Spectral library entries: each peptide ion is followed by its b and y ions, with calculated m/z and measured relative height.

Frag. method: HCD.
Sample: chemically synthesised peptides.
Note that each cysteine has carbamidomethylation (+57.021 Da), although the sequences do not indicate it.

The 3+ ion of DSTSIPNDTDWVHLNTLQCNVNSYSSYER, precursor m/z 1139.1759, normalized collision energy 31
  175.119 ... 8 y1
  203.066 ... 24 b2
  304.114 ... 3 b3
  391.146 ... 7 b4
  554.257 ... 5 y4
  641.289 ... 7 y5
  804.352 ... 7 y6
  891.384 ... 7 y7
  1005.427 ... 24 y8
  1042.976 ... 6 y17++
  1104.496 ... 7 y9
  1185.550 ... 13 y19++
  1218.539 ... 8 y10
  1293.588 ... 7 y21++
  1378.569 ... 8 y11
  1456.649 ... 100 y24++
  1506.628 ... 8 y12
  1947.886 ... 5 y16

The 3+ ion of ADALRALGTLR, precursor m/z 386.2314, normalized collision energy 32
  175.119 ... 20 y1
  187.071 ... 16 b2
  258.108 ... 2 b3
  264.150 ... 1 b5++
  288.203 ... 3 y2
  389.251 ... 2 y3
  393.751 ... 7 y7++
  446.272 ... 21 y4
  450.293 ... 16 y8++
  485.811 ... 100 y9++
  527.294 ... 4 b5
  543.325 ... 66 y10++
  559.356 ... 8 y5
  598.331 ... 3 b6
  630.393 ... 16 y6

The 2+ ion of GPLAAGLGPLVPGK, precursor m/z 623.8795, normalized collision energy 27
  147.113 ... 3 y1
  155.081 ... 12 b2
  204.134 ... 4 y2
  268.166 ... 14 b3
  301.187 ... 100 y3
  339.203 ... 12 b4
  400.255 ... 4 y4
  410.240 ... 11 b5
  419.263 ... 1 y9++
  454.782 ... 1 y10++
  467.261 ... 4 b6
  490.300 ... 1 y11++
  513.340 ... 1 y5
  546.842 ... 1 y12++
  580.345 ... 8 b7
  595.369 ... 1 y13++
  610.392 ... 6 y6
  637.367 ... 3 b8
  667.414 ... 16 y7
  734.420 ... 1 b9
  780.498 ... 4 y8
  837.519 ... 19 y9
  847.504 ... 3 b10
  908.556 ... 15 y10
  946.572 ... 19 b11
  979.594 ... 9 y11
  1043.625 ... 1 b12
  1092.678 ... 2 y12
  1100.646 ... 1 b13

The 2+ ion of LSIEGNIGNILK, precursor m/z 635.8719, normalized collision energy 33
  147.113 ... 21 y1
  201.123 ... 51 b2
  260.197 ... 29 y2
  314.207 ... 4 b3
  329.218 ... 2 y6++
  373.281 ... 10 y3
  443.250 ... 6 b4
  479.272 ... 2 y9++
  487.324 ... 9 y4
  535.814 ... 4 y10++
  544.345 ... 55 y5
  614.314 ... 4 b6
  657.429 ... 21 y6
  727.398 ... 1 b7
  771.472 ... 15 y7
  828.494 ... 100 y8
  898.463 ... 4 b9
  957.536 ... 90 y9
  1011.547 ... 3 b10
  1070.620 ... 23 y10
  1157.652 ... 19 y11

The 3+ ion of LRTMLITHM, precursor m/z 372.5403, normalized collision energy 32
  150.058 ... 8 y1
  186.124 ... 2 b3++
  270.192 ... 32 b2
  287.117 ... 100 y2
  371.240 ... 61 b3
  388.165 ... 64 y3
  501.249 ... 24 y4
  502.281 ... 82 b4
  614.333 ... 7 y5
  615.365 ... 31 b5

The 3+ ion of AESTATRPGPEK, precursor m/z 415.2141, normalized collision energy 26
  147.113 ... 5 y1
  201.087 ... 21 b2
  288.119 ... 1 b3
  342.195 ... 1 y6++
  373.208 ... 1 y3
  392.719 ... 4 y7++
  428.238 ... 12 y8++
  430.230 ... 1 y4
  478.762 ... 15 y9++
  522.278 ... 100 y10++
  527.282 ... 9 y5
  586.799 ... 13 y11++
  683.383 ... 2 y6
  784.431 ... 6 y7
  855.468 ... 10 y8
  956.516 ... 1 y9

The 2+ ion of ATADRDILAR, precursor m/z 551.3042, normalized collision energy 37
  173.092 ... 33 b2
  175.119 ... 100 y1
  244.129 ... 1 b3
  246.156 ... 16 y2
  315.646 ... 2 b6++
  359.156 ... 3 b4
  359.240 ... 17 y3
  372.230 ... 93 y6++
  428.730 ... 1 b8++
  429.743 ... 5 y7++
  465.262 ... 9 y8++
  472.324 ... 63 y4
  515.257 ... 9 b5
  515.786 ... 7 y9++
  587.351 ... 35 y5
  630.284 ... 56 b6
  743.368 ... 30 b7
  856.452 ... 37 b8
  927.489 ... 29 b9

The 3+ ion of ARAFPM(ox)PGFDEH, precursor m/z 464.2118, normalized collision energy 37
  156.077 ... 29 y1
  223.629 ... 1 b4++
  228.146 ... 2 b2
  272.156 ... 10 b5++
  285.119 ... 7 y2
  299.183 ... 6 b3
  351.148 ... 2 y6++
  400.146 ... 6 y3
  446.251 ... 100 b4
  543.304 ... 1 b5
  547.215 ... 5 y4
  604.236 ... 7 y5
  690.339 ... 4 b6
  701.289 ... 13 y6

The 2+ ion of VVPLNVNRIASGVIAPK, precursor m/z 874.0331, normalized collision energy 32
  147.113 ... 18 y1
  199.144 ... 9 b2
  244.166 ... 100 y2
  296.197 ... 2 b3
  315.203 ... 30 y3
  428.287 ... 4 y4
  523.324 ... 2 b5
  538.832 ... 1 b10++
  584.377 ... 2 y6
  610.859 ... 4 b12++
  660.393 ... 4 b13++
  671.409 ... 1 y7
  716.935 ... 1 b14++
  742.446 ... 1 y8
  774.965 ... 49 y15++
  824.499 ... 4 y16++
  892.536 ... 2 b8
  1005.620 ... 2 b9
  1076.657 ... 3 b10
  1125.674 ... 2 y11
  1220.711 ... 4 b12
  1319.779 ... 10 b13
  1338.785 ... 4 y13
  1432.863 ... 11 b14
  1451.869 ... 2 y14
  1503.901 ... 31 b15
  1548.922 ... 10 y15

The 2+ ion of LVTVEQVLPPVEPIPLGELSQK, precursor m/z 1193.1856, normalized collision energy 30
  147.113 ... 1 y1
  213.160 ... 4 b2
  275.171 ... 1 y2
  314.207 ... 6 b3
  362.203 ... 4 y3
  413.276 ... 5 b4
  475.287 ... 2 y4
  542.318 ... 6 b5
  604.330 ... 1 y5
  661.352 ... 4 y6
  670.377 ... 24 b6
  752.424 ... 22 y14++
  769.445 ... 27 b7
  808.967 ... 1 y15++
  871.488 ... 28 y8
  882.529 ... 9 b8
  979.582 ... 1 b9
  984.572 ... 1 y9
  1081.625 ... 12 y10
  1175.703 ... 1 b11
  1210.668 ... 5 y11
  1309.736 ... 1 y12
  1406.789 ... 7 y13
  1503.842 ... 100 y14
  1616.926 ... 12 y15
  1715.994 ... 2 y16

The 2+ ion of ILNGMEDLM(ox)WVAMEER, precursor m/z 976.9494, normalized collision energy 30
  175.119 ... 12 y1
  227.175 ... 27 b2
  304.162 ... 29 y2
  341.218 ... 6 b3
  433.204 ... 39 y3
  564.245 ... 31 y4
  635.282 ... 100 y5
  734.350 ... 34 y6
  920.407 ... 70 y15++
  920.429 ... 70 y7
  1067.465 ... 35 y8
  1180.549 ... 10 y9
  1295.576 ... 25 y10
  1424.618 ... 27 y11